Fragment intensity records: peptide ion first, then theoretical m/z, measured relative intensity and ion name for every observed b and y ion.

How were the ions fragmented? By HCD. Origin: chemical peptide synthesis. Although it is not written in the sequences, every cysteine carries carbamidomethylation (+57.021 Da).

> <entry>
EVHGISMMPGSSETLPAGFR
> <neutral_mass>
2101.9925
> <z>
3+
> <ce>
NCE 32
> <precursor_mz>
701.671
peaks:
175.1190;690 y1 / 229.1183;41 b2 / 274.1530;1326 y5++ / 322.1874;142 y2 / 330.6950;109 y6++ / 366.1772;703 b3 /
379.2088;442 y3 / 423.1987;823 b4 / 450.2459;714 y4 / 491.7279;92 b9++ / 520.2386;153 b10++ / 536.2827;1239 b5 /
547.2987;10000 y5 / 563.7546;86 b11++ / 609.8093;1522 y12++ / 623.3148;1061 b6 / 660.3828;1855 y6 / 675.3295;66 y13++ /
754.3552;1973 b7 / 761.4304;3511 y7 / 885.3957;3435 b8 / 890.4730;1159 y8 / 977.5051;1119 y9 / 1039.4700;306 b10 /
1064.5371;589 y10 / 1121.5586;1077 y11 / 1126.5020;181 b11 / 1213.5341;71 b12 / 1218.6113;925 y12 / 1342.5765;83 b13 /
1443.6243;72 b14

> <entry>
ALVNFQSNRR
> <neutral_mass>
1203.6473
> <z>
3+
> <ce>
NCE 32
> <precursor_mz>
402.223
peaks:
166.1137;58 y2++ / 175.1190;2729 y1 / 185.1284;1764 b2 / 266.6512;156 y4++ / 330.6805;267 y5++ / 331.2201;75 y2 /
398.2398;125 b4 / 404.2146;1685 y6++ / 445.2630;74 y3 / 461.2361;5312 y7++ / 510.7703;10000 y8++ / 515.7751;67 b9++ /
532.2950;252 y4 / 567.3123;1746 y9++ / 660.3536;207 y5 / 807.4220;100 y6 / 921.4650;126 y7

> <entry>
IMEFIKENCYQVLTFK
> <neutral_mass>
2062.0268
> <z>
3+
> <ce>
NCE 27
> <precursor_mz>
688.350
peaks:
147.1128;499 y1 / 245.1318;2808 b2 / 294.1812;1036 y2 / 374.1744;964 b3 / 395.2289;1674 y3 / 449.7553;69 y7++ /
508.3130;1112 y4 / 521.2429;521 b4 / 529.7706;67 y8++ / 583.2726;89 b9++ / 607.3813;938 y5 / 634.3269;100 b5 /
651.3134;98 y10++ / 715.3608;2396 y11++ / 735.4399;990 y6 / 771.9029;1777 y12++ / 778.3678;211 b12++ / 845.4371;3518 y13++ /
891.4645;93 b7 / 898.5033;765 y7 / 909.9584;10000 y14++ / 975.4786;4766 y15++ / 1005.5074;133 b8 / 1058.5339;350 y8 /
1165.5381;212 b9 / 1172.5769;750 y9 / 1301.6195;1355 y10 / 1429.7144;570 y11 / 1555.7284;90 b12

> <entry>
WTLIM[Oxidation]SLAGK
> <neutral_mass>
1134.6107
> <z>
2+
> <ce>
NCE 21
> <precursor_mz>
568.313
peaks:
147.1128;292 y1 / 204.1343;2106 y2 / 275.1714;1855 y3 / 288.1343;5923 b2 / 368.2071;292 y7++ / 388.2554;330 y4 /
401.2183;842 b3 / 424.7491;1476 y8++ / 475.2875;1758 y5 / 514.3024;850 b4 / 622.3229;3516 y6 / 661.3378;341 b5 /
735.4069;4260 y7 / 748.3698;109 b6 / 848.4910;10000 y8 / 861.4539;269 b7 / 932.4910;388 b8 / 949.5387;2947 y9 /
989.5125;149 b9

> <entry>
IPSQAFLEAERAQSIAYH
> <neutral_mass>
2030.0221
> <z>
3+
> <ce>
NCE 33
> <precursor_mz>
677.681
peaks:
156.0768;10000 y1 / 211.1441;1368 b2 / 298.1761;161 b3 / 319.1401;1804 y2 / 390.1772;736 y3 / 426.2347;133 b4 /
497.2718;138 b5 / 503.2613;216 y4 / 573.2885;532 y10++ / 590.2933;200 y5 / 637.8098;542 y11++ / 644.3402;227 b6 /
694.3519;643 y12++ / 718.3519;160 y6 / 757.4243;186 b7 / 764.8914;142 b14++ / 767.8860;726 y13++ / 803.4046;1080 y14++ /
867.4339;537 y15++ / 910.9500;1185 y16++ / 945.4901;166 y8 / 959.4763;429 y17++ / 1145.5698;283 y10 / 1274.6124;246 y11 /
1387.6964;283 y12

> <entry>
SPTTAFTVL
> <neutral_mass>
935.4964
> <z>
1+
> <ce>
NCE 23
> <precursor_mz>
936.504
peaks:
185.0921;117 b2 / 231.1703;173 y2 / 286.1397;114 b3 / 332.2180;124 y3 / 387.1874;741 b4 / 458.2245;4141 b5 /
479.2864;527 y4 / 550.3235;228 y5 / 605.2930;6924 b6 / 651.3712;457 y6 / 706.3406;6733 b7 / 752.4189;184 y7 /
805.4091;10000 b8 / 849.4716;85 y8